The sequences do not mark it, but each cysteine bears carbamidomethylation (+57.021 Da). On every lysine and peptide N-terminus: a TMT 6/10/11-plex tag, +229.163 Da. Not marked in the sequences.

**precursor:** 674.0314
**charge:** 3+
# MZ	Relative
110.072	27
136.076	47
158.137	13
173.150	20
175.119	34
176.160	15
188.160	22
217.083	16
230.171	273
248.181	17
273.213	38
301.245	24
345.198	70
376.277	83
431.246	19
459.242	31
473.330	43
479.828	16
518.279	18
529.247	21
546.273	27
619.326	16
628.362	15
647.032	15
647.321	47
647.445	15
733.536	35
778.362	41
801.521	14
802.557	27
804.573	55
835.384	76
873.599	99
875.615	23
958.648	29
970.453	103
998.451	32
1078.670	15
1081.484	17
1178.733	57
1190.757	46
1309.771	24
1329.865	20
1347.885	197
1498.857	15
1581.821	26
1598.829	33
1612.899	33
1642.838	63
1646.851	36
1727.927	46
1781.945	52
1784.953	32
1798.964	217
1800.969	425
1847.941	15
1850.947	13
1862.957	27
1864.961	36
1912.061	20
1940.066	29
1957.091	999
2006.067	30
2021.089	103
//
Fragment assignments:
mz,ion
230.171,cleaved tag
970.453,a_7
376.277,y_1
835.384,b_6
345.198,b_1
1178.733,y_7-CH4SO
804.573,y_3
136.076,immonium Y
647.321,b_4
778.362,b_5
733.536,y_2
998.451,b_7
459.242,b_2
958.648,y_5-CH4SO
546.273,b_3
1309.771,y_8-CH4SO
875.615,y_4
529.247,b_3-NH3
431.246,a_2
518.279,a_3
1081.484,b_8-CH4SO
619.326,a_4
Best candidate: DNSTMGYM(ox)AAKK - very strong, 99%
Modified residues: oxidation on M8; Formula: C78[13C]12H149N18[15N]3O26S2; Monoisotopic mass: 2019.0738 Da; Precursor error: -0.7 ppm; Explained intensity: 28%; Backbone bonds with an ion: 11 of 11; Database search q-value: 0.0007; Species: Homo sapiens; Neutral mass: 2019.072 Da; Order not shown by the fragments: none

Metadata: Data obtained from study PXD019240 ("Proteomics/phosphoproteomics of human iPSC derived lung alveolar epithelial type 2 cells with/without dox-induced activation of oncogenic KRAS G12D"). organism=Homo sapiens. Conditions of this sample: strain: iPSC line with NKX2-1 GFP and SFTPC tdTomato reporters; material: iPSC-derived alveolar epithelial type 2 cells; genotype: doxycycline-inducible KRAS G12D in AAVS1; extract: whole proteome; tmt mix: doxycycline vs vehicle. Digestion enzyme: trypsin. Acquisition instrument: Q Exactive HF-X. Peaks come from MaxQuant's processed lists, in which most multiply charged fragments are given as 1+.